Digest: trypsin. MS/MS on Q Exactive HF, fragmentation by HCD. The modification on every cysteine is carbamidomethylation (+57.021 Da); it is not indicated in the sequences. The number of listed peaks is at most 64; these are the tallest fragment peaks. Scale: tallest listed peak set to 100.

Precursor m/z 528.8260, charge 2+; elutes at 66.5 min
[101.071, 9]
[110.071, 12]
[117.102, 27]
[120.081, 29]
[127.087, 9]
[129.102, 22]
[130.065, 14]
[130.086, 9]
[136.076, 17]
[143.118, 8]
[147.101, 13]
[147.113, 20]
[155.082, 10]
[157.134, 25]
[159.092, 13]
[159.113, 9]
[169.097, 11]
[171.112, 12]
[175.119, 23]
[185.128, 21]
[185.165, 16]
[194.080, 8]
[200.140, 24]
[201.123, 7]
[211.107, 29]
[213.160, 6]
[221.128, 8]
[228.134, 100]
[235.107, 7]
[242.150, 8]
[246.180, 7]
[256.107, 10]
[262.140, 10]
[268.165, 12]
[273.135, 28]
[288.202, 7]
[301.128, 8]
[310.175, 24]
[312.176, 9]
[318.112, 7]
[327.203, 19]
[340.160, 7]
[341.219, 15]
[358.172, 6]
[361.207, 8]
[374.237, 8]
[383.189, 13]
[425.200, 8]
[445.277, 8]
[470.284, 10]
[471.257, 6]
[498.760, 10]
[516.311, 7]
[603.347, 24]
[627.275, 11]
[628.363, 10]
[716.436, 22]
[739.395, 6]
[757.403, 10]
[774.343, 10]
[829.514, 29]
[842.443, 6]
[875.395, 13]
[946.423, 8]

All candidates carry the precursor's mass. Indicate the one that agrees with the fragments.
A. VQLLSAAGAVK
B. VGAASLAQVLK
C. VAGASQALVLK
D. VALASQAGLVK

VQLLSAAGAVK, listed as A. Count the b and y ions that match: 10 for A, 3 for B, 4 for C and 3 for D.

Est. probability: 99%
Assigned peaks: y1 147.113, y2 246.180, y4 374.237, y5 445.277, y6 516.311, y7 603.347, y8 716.436, y9 829.514, b2 228.134, b3 341.219, y1-H2O 129.102, y1-NH3 130.086, y10-H2O^2 470.284, b2-NH3 211.107, a2 200.140, immonium Q 101.071